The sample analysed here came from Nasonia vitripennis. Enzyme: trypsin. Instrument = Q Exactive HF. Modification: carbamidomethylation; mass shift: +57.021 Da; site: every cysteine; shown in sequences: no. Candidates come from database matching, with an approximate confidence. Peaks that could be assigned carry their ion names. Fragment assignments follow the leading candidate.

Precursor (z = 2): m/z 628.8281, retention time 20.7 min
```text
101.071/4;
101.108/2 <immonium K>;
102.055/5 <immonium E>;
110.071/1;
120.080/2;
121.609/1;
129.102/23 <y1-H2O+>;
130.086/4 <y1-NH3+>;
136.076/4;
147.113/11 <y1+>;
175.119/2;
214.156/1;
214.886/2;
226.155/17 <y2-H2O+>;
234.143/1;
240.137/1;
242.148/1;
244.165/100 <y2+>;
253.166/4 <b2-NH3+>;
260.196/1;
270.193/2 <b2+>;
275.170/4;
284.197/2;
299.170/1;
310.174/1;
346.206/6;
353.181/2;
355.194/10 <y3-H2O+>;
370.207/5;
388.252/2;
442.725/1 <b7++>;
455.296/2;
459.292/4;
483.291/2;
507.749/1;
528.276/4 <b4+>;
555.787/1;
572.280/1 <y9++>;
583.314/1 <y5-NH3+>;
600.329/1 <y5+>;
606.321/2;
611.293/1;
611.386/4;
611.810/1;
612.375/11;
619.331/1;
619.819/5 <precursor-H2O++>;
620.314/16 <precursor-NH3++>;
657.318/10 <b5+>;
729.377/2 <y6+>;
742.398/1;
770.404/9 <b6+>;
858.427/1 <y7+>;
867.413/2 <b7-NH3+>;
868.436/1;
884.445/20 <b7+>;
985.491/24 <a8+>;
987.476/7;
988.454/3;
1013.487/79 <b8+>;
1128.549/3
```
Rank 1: LREEELNEPK
How sure: high, 99%
Elemental formula: C53H89N15O20 | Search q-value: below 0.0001 | From protein: Uncharacterized protein (100119412, A0A7M7G403) | Neutral mass: 1255.642 Da